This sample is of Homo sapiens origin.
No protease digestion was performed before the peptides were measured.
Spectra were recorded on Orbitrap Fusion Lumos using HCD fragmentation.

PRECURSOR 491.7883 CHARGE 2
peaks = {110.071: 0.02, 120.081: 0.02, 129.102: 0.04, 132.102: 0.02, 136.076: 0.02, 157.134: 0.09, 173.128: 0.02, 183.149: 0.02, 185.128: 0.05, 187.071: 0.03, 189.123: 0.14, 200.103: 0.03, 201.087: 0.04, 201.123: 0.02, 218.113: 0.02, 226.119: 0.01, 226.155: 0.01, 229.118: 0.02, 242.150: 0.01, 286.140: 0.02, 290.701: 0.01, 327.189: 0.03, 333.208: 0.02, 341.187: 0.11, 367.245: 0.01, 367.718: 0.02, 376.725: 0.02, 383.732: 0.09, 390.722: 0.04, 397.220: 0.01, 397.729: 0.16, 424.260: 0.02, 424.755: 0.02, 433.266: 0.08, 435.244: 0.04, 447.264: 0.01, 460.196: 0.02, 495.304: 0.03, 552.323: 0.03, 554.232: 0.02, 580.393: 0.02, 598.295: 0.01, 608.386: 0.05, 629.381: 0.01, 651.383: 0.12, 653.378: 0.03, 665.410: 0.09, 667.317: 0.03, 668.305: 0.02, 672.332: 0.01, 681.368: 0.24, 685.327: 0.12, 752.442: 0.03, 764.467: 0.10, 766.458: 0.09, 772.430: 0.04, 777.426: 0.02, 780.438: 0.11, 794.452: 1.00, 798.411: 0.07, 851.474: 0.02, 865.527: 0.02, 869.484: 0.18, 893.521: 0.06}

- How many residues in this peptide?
  9 amino acid residues.

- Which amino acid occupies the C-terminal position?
  A = alanine.

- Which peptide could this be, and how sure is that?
  IPRQLGEVA
Certainty: 0.99
Runners-up: none

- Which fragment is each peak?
  m/z 189.12: y2
m/z 772.43: y7
m/z 869.48: y8
m/z 435.24: y8^2+
m/z 367.25: b3
m/z 495.30: b4
m/z 608.39: b5
m/z 665.41: b6
m/z 333.21: b6^2+
m/z 794.45: b7
m/z 397.73: b7^2+
m/z 893.52: b8
m/z 447.26: b8^2+
m/z 851.47: y8-H2O
m/z 777.43: b7-NH3
m/z 183.15: a2
m/z 580.39: a5
m/z 766.46: a7
m/z 865.53: a8
m/z 187.07: int GE
m/z 201.12: int EV-CO
m/z 229.12: int EV
m/z 242.15: int QL
m/z 286.14: int GEV
m/z 552.32: int PRQLG
m/z 681.37: int PRQLGE
Probably co-isolated: ALISNSHQL/2 at m/z 491.77, with y1 132.10, b2 185.13, y3 397.22, y5 598.30, y6 685.33, y7 798.41